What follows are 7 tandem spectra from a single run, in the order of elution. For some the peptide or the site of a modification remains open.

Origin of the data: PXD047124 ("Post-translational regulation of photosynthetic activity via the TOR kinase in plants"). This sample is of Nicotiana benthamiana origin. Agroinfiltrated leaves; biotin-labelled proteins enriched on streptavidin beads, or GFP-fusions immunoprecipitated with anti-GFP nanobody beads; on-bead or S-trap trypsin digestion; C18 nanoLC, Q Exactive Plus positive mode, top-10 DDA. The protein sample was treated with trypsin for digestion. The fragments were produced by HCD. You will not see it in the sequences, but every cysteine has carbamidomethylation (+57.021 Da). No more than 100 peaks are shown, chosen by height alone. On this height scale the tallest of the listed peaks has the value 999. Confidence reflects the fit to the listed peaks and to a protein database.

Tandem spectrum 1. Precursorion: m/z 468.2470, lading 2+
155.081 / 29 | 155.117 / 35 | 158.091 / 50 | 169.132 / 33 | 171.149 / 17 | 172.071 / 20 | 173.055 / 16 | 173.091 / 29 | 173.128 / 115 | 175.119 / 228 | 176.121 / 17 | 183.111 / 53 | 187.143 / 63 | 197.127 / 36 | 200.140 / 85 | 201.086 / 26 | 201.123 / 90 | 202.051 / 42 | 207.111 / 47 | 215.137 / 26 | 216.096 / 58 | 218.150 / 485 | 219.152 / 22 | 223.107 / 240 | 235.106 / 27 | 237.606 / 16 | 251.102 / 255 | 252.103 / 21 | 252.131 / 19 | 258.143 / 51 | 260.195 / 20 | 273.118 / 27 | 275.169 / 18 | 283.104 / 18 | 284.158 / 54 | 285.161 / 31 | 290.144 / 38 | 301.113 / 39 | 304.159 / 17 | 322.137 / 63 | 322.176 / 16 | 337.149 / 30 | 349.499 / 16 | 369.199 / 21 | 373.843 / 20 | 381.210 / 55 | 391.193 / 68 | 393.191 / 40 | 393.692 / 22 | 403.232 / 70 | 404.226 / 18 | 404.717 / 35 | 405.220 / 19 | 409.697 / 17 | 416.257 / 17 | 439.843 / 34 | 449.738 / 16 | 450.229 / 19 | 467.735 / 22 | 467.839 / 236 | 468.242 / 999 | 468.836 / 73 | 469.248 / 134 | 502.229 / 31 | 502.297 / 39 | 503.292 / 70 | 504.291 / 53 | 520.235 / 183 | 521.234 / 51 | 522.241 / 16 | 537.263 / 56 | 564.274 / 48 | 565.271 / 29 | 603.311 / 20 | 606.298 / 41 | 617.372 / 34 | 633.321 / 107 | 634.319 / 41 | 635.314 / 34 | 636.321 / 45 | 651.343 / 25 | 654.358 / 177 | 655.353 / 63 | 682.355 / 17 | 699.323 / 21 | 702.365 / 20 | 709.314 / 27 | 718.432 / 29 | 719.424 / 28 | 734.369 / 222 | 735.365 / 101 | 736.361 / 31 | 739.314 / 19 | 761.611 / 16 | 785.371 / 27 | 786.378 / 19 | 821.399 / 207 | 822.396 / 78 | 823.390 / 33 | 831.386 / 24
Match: LSTLETDR picked at isotope +1
Estimated probability: 99%
Other contenders: none close
Precursor neutral mass: 934.479 Da (M+1 peak)
Order not fixed by the main ion series: none
Fragment assignments:
- y1-NH3, 158.091
- a2, 173.128
- y1, 175.119
- y1 iso1, 176.121
- b2-H2O, 183.111
- b2, 201.123
- y2-NH3, 273.118
- b3-H2O, 284.158
- y2, 290.144
- y3, 391.193
- y4-H2O, 502.229
- y4, 520.235
- y4 iso1, 521.234
- y4 iso2, 522.241
- y5, 633.321
- y5 iso1, 634.319
- y6, 734.369
- y7, 821.399
- y7 iso1, 822.396

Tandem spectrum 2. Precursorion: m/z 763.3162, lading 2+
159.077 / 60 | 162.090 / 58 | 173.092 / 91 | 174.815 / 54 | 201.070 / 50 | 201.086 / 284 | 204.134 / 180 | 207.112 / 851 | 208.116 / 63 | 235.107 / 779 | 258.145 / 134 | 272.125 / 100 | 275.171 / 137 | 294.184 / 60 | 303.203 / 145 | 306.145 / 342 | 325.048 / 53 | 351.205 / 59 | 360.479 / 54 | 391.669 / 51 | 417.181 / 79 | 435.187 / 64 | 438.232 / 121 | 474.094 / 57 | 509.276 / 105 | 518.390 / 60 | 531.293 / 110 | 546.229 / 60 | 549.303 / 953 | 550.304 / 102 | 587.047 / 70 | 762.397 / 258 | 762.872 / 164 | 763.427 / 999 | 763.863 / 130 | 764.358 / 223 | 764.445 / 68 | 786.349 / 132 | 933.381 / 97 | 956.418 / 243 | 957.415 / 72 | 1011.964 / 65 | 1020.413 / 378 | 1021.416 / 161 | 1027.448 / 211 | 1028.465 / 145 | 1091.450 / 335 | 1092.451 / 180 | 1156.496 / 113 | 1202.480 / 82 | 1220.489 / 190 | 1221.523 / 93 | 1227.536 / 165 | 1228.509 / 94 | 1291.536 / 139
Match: SFAEASM[Oxidation]NM[Dioxidation]AYQK
Estimated probability: 90%
Other contenders: none close
Mass error: -3.0 ppm
Precursor neutral mass: 1524.618 Da
Order not fixed by the main ion series: S1-F2, N8-M9, Q12-K13
Fragment assignments:
- internal-AS, 159.077
- internal-AE-CO, 173.092
- internal-AE, 201.086
- a2, 207.112
- a2 iso1, 208.116
- b2, 235.107
- y2-NH3, 258.145
- internal-AEA, 272.125
- y2, 275.171
- b3, 306.145
- b4-H2O, 417.181
- b4, 435.187
- y3, 438.232
- y4, 509.276
- y9 2+, 546.229
- y6, 786.349
- y7, 933.381
- y8-CH4SO, 956.418
- y8-CH4SO iso1, 957.415
- y8, 1020.413
- y8 iso1, 1021.416
- y9-CH4SO, 1027.448
- y9, 1091.450
- y9 iso1, 1092.451
- y10-CH4SO, 1156.496
- y10-H2O, 1202.480
- y10, 1220.489
- y11-CH4SO, 1227.536
- y11, 1291.536

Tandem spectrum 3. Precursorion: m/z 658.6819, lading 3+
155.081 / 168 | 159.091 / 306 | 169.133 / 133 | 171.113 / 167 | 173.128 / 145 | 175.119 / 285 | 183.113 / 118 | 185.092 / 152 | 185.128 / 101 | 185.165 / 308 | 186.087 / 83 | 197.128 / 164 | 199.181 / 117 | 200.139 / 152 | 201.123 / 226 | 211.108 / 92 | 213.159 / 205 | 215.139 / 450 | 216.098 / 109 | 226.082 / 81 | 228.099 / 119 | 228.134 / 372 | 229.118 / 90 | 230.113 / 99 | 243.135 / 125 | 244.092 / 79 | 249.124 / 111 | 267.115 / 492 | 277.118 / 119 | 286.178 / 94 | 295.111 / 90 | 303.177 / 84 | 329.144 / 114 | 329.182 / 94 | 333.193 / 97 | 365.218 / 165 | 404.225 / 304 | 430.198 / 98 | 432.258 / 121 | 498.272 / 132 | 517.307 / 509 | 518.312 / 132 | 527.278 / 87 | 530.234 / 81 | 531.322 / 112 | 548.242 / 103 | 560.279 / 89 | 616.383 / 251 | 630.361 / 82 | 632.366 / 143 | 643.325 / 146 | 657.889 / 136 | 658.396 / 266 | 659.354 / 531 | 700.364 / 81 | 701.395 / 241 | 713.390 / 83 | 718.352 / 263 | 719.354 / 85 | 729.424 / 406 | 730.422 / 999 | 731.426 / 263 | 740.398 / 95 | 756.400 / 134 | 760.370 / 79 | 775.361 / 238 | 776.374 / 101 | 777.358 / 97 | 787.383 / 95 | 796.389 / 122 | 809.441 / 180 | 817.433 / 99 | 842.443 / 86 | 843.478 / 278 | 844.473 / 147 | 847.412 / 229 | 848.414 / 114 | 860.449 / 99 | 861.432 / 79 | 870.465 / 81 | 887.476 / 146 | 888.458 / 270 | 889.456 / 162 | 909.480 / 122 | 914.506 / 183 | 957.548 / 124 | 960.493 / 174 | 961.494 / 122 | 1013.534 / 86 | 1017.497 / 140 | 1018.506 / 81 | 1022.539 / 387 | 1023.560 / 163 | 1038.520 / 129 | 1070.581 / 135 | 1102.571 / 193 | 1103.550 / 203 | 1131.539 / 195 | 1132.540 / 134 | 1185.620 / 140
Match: EIPGFPVYGVANPTVSGIR picked at isotope +1
Estimated probability: 90%
Other contenders: none close
Precursor neutral mass: 1973.024 Da (M+1 peak)
Order not fixed by the main ion series: E1-I2, G4-V7, S16-I18
Fragment assignments:
- y1, 175.119
- a2, 215.139
- b2, 243.135
- y7 2+, 365.218
- y4, 432.258
- y11-NH3 2+, 527.278
- y5, 531.322
- y6, 632.366
- y7, 729.424
- y7 iso1, 730.422
- y7 iso2, 731.426
- b7, 740.398
- y16 2+, 817.433
- y8, 843.478
- y9, 914.506
- b9, 960.493
- b9 iso1, 961.494
- y11, 1070.581

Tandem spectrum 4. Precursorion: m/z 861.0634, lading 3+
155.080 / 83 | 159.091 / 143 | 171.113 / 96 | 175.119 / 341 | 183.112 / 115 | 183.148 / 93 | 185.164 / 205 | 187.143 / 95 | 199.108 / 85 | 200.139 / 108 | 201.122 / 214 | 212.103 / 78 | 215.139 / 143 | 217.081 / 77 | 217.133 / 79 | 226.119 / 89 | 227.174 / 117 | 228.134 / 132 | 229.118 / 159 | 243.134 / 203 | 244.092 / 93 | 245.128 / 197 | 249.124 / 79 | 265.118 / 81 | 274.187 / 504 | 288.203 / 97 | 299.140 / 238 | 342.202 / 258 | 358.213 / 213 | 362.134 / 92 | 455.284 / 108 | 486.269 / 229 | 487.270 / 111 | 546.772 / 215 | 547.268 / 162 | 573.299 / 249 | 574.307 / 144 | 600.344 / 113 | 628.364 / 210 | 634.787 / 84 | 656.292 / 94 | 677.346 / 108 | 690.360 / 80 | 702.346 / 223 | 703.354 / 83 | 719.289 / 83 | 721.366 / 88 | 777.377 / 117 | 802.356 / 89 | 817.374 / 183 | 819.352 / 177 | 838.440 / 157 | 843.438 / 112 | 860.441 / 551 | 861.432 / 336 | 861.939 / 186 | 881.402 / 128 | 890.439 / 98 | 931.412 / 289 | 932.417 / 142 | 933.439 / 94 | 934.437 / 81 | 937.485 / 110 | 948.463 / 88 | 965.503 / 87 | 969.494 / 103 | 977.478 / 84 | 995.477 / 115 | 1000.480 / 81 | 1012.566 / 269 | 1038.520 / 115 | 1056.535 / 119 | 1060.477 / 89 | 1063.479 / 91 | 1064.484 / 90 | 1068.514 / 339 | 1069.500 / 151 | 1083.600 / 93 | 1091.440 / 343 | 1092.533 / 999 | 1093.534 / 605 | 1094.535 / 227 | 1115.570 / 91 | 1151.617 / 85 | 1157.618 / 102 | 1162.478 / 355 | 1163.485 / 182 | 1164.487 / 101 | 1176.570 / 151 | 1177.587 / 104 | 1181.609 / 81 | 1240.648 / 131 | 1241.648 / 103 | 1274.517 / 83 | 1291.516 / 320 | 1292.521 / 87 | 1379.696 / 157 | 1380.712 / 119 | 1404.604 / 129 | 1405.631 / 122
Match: YYDTYLPFLLEACNDESPDVR picked at isotope +1
Estimated probability: 99%
Other contenders: none close
Precursor neutral mass: 2580.168 Da (M+1 peak)
Order not fixed by the main ion series: Y1-L6, P7-F8, P18-D19
Fragment assignments:
- y1, 175.119
- y2, 274.187
- a2, 299.140
- internal-LPF, 358.213
- y4, 486.269
- y4 iso1, 487.270
- y5, 573.299
- y5 iso1, 574.307
- y6, 702.346
- y6 iso1, 703.354
- y7, 817.374
- b6, 819.352
- y15 2+, 881.402
- y8, 931.412
- y8 iso1, 932.417
- b8, 1063.479
- b8 iso1, 1064.484
- y9, 1091.440
- y10, 1162.478
- y10 iso1, 1163.485
- y10 iso2, 1164.487
- b9, 1176.570
- y11, 1291.516
- y11 iso1, 1292.521
- y12, 1404.604

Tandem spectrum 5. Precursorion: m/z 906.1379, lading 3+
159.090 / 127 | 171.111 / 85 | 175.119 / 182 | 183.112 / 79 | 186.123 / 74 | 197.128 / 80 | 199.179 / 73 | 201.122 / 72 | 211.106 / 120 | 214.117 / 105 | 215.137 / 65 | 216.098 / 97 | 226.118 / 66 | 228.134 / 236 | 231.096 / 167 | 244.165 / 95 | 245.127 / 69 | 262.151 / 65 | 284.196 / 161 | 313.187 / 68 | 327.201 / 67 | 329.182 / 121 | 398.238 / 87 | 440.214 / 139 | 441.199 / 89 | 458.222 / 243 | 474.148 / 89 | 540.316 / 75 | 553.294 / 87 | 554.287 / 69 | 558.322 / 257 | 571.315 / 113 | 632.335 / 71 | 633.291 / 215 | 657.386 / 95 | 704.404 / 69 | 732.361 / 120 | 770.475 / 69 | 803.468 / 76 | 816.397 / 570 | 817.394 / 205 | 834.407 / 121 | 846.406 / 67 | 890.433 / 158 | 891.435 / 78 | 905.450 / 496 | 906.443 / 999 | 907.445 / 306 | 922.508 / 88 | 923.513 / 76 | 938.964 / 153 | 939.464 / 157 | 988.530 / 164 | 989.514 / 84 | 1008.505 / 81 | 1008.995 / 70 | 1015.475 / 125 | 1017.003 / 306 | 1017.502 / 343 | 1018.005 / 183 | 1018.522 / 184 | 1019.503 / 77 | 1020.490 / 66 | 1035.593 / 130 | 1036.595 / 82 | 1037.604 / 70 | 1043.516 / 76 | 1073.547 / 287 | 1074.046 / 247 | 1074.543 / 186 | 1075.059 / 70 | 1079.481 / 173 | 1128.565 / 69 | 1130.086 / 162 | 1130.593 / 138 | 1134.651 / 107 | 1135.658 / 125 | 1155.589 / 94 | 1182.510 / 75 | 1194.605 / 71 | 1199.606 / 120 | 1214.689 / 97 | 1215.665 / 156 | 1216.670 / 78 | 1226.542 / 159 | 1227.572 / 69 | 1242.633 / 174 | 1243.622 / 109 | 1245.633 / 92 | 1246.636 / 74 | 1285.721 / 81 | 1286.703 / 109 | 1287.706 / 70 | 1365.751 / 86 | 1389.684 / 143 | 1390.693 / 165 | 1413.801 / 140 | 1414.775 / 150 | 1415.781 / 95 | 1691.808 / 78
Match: LNTEILGVSVDSVFSHLAW[Oxidation]VQTER
Estimated probability: 90%
Other contenders: none close
Mass error: +1.9 ppm
Precursor neutral mass: 2715.392 Da
Order not fixed by the main ion series: L1-N2, G7-V8, S9-V13, L17-A18, V20-E23
Fragment assignments:
- W immonium, 159.090
- y1, 175.119
- b2-NH3, 211.106
- b2, 228.134
- internal-ILG, 284.196
- b3, 329.182
- b4-H2O, 440.214
- b4-NH3, 441.199
- b4, 458.222
- b5-H2O, 553.294
- b5-NH3, 554.287
- b5, 571.315
- y5, 632.335
- y6-H2O, 816.397
- y6-H2O iso1, 817.394
- y6, 834.407
- y16 2+, 938.964
- y16 2+ iso1, 939.464
- y18-NH3 2+, 1008.505
- y18 2+, 1017.003
- y18 2+ iso1, 1017.502
- y18 2+ iso2, 1018.005
- y8, 1018.522
- y19 2+, 1073.547
- y19 2+ iso1, 1074.046
- y19 2+ iso2, 1074.543
- y20 2+, 1130.086
- y20 2+ iso1, 1130.593
- y9, 1155.589
- y21 2+, 1194.605
- y10, 1242.633
- y11, 1389.684
- y11 iso1, 1390.693

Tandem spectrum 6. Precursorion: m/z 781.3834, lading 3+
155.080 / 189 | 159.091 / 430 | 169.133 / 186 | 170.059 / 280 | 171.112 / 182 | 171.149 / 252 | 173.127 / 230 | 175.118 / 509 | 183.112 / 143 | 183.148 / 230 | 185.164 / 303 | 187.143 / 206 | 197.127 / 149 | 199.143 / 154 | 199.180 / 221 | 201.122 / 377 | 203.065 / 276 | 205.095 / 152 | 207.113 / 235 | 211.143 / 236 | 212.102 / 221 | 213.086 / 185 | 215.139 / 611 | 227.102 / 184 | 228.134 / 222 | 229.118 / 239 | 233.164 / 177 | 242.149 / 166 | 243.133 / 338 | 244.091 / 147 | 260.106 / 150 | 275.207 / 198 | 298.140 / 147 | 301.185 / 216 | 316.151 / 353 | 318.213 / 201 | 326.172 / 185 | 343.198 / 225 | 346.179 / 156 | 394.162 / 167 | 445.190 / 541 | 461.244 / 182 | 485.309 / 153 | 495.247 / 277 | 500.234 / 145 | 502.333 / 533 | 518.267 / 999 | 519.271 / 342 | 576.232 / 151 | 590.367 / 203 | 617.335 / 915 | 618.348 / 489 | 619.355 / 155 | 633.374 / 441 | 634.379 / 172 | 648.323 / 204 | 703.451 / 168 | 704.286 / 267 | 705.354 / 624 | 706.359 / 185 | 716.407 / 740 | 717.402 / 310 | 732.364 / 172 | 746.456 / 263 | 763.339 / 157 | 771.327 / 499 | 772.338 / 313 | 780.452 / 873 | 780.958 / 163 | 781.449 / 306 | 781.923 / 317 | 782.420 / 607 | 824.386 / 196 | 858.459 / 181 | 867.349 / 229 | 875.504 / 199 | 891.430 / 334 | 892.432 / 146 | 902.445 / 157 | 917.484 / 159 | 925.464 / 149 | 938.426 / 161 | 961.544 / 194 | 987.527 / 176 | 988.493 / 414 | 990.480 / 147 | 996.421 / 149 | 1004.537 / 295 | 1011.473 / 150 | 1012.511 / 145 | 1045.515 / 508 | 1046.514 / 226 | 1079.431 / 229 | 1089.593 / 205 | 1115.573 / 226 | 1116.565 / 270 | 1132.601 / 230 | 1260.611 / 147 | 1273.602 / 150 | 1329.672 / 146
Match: SDLEMQYETLQEELMALK[Carbamyl]K
Estimated probability: 75%
Other contenders: SDLEMQYETLQEELMALKK[Carbamyl] 15%
The site of the modification is ambiguous.
Protein: Keratin, type I cytoskeletal 9 (KRT9, P35527)
Protein positions: 272-290
Precursor neutral mass: 2341.128 Da
Fragment assignments, taking the likeliest candidate:
- b2, 203.065
- b3-H2O, 298.140
- y2-NH3, 301.185
- b3, 316.151
- y2, 318.213
- internal-TLQ, 343.198
- internal-YET, 394.162
- b4, 445.190
- y4-NH3, 485.309
- internal-LQEE, 500.234
- y4, 502.333
- b5, 576.232
- y5, 633.374
- y5 iso1, 634.379
- b6, 704.286
- y6, 746.456
- b7, 867.349
- y7, 875.504
- y8-NH3, 987.527
- y8, 1004.537
- b9-H2O, 1079.431
- y9-NH3, 1115.573
- y9, 1132.601

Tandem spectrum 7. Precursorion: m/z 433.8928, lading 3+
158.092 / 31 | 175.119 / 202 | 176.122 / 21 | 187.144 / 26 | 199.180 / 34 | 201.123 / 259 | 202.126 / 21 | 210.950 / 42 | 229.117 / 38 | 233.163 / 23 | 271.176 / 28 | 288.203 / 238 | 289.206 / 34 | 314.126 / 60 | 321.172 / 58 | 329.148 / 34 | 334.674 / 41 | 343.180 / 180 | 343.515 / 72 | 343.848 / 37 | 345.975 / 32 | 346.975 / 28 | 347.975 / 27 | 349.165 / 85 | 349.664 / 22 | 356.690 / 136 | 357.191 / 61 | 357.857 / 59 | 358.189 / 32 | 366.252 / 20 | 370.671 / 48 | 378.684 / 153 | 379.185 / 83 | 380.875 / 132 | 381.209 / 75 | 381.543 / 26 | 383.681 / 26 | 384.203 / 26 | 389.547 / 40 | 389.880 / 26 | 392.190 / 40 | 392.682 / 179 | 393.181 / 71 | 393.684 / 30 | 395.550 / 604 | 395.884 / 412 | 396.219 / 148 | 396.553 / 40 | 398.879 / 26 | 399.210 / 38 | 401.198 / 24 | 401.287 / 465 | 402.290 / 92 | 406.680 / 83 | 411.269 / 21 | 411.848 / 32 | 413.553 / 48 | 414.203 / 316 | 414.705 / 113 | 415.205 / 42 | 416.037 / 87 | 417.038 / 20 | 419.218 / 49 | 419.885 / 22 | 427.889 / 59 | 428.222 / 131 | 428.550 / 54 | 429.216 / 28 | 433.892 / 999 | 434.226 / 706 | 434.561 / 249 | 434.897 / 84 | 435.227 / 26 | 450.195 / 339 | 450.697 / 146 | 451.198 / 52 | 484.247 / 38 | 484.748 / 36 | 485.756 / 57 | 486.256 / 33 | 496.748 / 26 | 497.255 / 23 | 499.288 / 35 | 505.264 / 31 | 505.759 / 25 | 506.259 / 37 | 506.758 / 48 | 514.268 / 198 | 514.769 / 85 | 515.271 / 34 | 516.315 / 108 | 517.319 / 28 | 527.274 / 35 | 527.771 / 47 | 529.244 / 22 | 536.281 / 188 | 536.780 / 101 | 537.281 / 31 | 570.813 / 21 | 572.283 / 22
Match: DITLGFVDLLR and a calcium ion in place of two protons (+37.947 Da), position not fixed by the fragments
Estimated probability: 90%
Other contenders: none close
Precursor neutral mass: 1298.657 Da
Fragment assignments:
- y1-NH3, 158.092
- y1, 175.119
- y1 iso1, 176.122
- a2, 201.123
- a2 iso1, 202.126
- b2, 229.117
- y2-NH3, 271.176
- y2, 288.203
- y2 iso1, 289.206
- y9 3+, 357.857
- y9 3+ iso1, 358.189
- y6-NH3 2+, 392.190
- y10 3+, 395.550
- y10 3+ iso1, 395.884
- y10 3+ iso2, 396.219
- y10 3+ iso3, 396.553
- y3, 401.287
- y3 iso1, 402.290
- parent-H2O 3+, 427.889
- parent-NH3 3+, 428.222
- y7 2+, 429.216
- parent 3+, 433.892
- parent 3+ iso1, 434.226
- parent 3+ iso2, 434.561
- parent 3+ iso3, 434.897
- y8 2+, 485.756
- y8 2+ iso1, 486.256
- y9-H2O 2+, 527.274
- y9-NH3 2+, 527.771
- y9 2+, 536.281
- y9 2+ iso1, 536.780
- y9 2+ iso2, 537.281